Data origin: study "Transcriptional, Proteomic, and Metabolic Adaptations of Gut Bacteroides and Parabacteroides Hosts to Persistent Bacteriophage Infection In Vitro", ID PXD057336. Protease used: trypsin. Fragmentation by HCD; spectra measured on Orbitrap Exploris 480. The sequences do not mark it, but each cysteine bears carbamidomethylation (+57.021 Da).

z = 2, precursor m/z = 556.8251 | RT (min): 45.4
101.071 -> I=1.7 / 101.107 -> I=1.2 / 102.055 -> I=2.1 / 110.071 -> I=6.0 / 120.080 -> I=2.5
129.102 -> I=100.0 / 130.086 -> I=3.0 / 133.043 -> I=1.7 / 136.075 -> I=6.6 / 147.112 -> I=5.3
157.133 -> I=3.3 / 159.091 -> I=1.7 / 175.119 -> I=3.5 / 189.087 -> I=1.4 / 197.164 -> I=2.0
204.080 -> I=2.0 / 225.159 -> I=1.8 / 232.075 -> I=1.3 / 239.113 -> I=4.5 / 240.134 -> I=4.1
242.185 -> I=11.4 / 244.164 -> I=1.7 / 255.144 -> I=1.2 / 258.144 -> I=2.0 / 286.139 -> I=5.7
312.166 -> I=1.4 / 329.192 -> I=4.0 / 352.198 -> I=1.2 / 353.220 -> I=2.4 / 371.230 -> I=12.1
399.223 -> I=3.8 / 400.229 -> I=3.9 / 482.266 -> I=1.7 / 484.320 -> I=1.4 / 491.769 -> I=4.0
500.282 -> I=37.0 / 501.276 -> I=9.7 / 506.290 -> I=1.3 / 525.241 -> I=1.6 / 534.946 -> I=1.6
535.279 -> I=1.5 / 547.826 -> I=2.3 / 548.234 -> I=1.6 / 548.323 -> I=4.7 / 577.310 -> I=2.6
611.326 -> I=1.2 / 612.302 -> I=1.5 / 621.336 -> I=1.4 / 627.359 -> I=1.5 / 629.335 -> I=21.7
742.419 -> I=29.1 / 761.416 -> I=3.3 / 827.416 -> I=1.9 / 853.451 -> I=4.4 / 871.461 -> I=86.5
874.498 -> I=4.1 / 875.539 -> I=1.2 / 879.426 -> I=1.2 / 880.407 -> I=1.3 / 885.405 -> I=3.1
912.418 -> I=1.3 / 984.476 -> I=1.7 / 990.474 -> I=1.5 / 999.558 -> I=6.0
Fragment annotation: 101.07 -> imm Q, 101.11 -> imm K, 102.06 -> imm E, 175.12 -> y1, 225.16 -> b2-NH3, 240.13 -> int(KE-H2O), 242.19 -> b2, 255.14 -> y2-NH3, 258.14 -> int(KE), 312.17 -> y3-NH3, 329.19 -> y3, 353.22 -> b3-H2O, 371.23 -> b3, 400.23 -> y4, 491.77 -> y9-NH3++, 500.28 -> y9++, 501.28 -> y5, 611.33 -> y6-H2O, 612.30 -> y6-NH3, 629.34 -> y6, 742.42 -> y7, 853.45 -> y8-H2O, 871.46 -> y8, 999.56 -> y9
Sequence: IKEIQTAGPR
Confidence: 99%
Other contenders: none in contention
Modifications: none
Monoisotopic mass: 1111.6350 Da
Bonds covered: 8 of 9
From protein: OmpA family protein (DWX27_06550, A0A3E4I2T6)
Species: Bacteroides intestinalis
Observed mass: 1111.636 Da